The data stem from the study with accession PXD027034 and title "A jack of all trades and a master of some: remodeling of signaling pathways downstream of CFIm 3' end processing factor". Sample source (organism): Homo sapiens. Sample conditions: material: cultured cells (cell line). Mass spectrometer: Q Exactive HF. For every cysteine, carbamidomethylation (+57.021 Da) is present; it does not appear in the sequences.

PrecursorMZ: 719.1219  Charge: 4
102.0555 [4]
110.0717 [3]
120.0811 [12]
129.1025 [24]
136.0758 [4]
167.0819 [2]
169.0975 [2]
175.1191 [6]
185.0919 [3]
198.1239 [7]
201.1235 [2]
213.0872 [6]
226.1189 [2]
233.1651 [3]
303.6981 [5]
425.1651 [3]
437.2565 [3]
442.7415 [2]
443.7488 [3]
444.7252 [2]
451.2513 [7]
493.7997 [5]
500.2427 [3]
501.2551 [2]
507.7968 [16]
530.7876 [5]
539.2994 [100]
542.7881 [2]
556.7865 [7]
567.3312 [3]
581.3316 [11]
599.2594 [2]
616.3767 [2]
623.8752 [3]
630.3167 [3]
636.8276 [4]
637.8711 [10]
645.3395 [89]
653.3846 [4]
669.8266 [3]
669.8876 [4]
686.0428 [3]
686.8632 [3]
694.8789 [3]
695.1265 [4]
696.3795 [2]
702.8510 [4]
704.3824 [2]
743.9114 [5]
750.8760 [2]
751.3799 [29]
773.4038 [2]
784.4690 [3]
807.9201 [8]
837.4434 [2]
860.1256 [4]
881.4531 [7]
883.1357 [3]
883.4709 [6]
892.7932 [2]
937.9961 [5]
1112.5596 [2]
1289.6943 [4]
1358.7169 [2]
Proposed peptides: unassigned